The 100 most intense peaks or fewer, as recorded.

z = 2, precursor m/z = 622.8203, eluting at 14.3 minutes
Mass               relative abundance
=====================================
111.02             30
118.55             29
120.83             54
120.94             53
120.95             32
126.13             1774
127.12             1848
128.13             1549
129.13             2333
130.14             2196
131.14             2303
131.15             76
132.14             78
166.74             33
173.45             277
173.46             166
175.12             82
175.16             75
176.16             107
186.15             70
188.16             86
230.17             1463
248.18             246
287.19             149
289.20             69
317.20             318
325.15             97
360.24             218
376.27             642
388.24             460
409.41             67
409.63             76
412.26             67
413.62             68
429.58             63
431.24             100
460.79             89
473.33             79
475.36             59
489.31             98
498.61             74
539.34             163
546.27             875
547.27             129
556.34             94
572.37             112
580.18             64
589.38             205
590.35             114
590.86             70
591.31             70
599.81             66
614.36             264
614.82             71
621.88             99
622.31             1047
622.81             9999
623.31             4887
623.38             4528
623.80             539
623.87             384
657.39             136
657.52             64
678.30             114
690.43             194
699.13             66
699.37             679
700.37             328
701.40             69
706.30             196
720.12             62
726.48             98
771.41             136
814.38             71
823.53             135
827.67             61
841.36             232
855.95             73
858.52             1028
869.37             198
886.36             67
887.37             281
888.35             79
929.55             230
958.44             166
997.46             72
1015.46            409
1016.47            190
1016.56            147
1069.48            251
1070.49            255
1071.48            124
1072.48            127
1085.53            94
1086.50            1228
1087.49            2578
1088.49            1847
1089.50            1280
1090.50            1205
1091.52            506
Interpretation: (tmt)-GGSDC(cam)YK(tmt)
Confidence: good, 95%
Mods: a TMT 6/10/11-plex tag on the N-terminus, carbamidomethylation on C5 and a TMT 6/10/11-plex tag on K7; Chemical formula: C47[13C]8H87N11[15N]2O17S; Explained intensity: 57%; Bond coverage: 5 of 6; Neutral mass: 1243.626 Da
Fragment annotation:
tag reporter	126.13
tag reporter	127.12
tag reporter	128.13
tag reporter	129.13
tag reporter	130.14
tag reporter	131.14
tag reporter 13C	132.14
tag ion	230.17
b1	287.19
y1	376.27
b3	431.24
y2	539.34
b4	546.27
b4 13C	547.27
precursor++	622.81
precursor++ 13C	623.31
a5	678.30
y3	699.37
y3 13C	700.37
b5	706.30
y4	814.38
a6	841.36
b6	869.37
y6	958.44
Probably co-isolated: (tmt)-SAPATGGVK(tmt) (2+, m/z 623.38): b2 388.24, y4 589.38, y5 690.43, b7 771.41, y7 858.52, y8 929.55

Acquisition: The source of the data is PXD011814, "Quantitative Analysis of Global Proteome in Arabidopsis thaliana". Sample organism: Arabidopsis thaliana. The sample was digested using trypsin. The measurements used Q Exactive as the mass spectrometer and HCD for fragmentation.